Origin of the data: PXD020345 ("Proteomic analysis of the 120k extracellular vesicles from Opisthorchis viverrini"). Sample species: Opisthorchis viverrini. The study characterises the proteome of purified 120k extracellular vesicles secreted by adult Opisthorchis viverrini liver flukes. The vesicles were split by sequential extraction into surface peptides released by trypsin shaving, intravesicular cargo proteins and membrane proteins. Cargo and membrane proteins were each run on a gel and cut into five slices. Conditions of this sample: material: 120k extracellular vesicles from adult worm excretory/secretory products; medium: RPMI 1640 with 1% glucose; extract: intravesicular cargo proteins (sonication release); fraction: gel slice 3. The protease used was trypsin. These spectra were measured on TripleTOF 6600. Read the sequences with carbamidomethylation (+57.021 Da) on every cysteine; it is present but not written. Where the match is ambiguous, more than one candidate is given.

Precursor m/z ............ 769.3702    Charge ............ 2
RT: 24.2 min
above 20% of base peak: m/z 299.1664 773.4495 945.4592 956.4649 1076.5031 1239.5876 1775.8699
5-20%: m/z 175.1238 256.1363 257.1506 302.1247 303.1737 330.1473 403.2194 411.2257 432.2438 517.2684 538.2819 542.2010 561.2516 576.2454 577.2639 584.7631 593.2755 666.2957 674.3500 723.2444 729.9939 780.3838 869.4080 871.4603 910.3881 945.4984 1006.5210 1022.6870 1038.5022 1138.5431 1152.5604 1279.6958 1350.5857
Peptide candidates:
#1 VAQYMGDVLEEQR (0.99)
Mods: none
Elemental formula: C65H104N18O23S
Calculated monoisotopic mass: 1536.7242 Da
Error: +1.0 ppm
Share of listed intensity explained: 49%
Cleavages seen: 7 of 12
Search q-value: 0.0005
Protein match: V-type proton ATPase subunit C (T265_06723, A0A074ZF49)
Species: Opisthorchis viverrini
Neutral mass: 1536.726 Da
Peak labels: 175.1238 y_1 | 299.1664 b_3 | 303.1737 y_2 | 561.2516 y_4 | 576.2454 b_5-NH3 | 593.2755 b_5 | 674.3500 y_5 | 945.4592 y_8 | 1076.5031 y_9 | 1239.5876 y_10 | 1350.5857 y_11-NH3